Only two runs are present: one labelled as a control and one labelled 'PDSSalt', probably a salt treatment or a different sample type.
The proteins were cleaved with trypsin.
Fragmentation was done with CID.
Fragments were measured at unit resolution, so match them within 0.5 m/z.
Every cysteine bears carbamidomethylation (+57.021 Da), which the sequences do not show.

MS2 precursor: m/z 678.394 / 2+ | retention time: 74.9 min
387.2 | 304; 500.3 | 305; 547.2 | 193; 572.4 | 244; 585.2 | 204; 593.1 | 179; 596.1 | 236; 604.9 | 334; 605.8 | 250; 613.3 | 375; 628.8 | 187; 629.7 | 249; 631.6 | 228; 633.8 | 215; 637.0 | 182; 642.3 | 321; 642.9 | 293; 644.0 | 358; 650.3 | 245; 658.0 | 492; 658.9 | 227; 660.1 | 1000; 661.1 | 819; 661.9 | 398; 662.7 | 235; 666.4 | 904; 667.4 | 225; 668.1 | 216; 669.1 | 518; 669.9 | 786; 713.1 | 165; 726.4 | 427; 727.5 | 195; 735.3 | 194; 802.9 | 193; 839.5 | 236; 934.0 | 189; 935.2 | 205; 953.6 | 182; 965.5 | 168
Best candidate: CNQNILLLLVR - 99%
Elemental formula: C59H106N18O16S; Bond coverage: 6 of 10; Observed mass: 1354.773 Da; Stretches of unproven order: C1-Q3, L9-R11
Peak identities: 387.2 (y3), 500.3 (y4), 613.3 (y5), 669.1 (parent-H2O^2), 726.4 (y6), 727.5 (y6+i), 839.5 (y7), 953.6 (y8)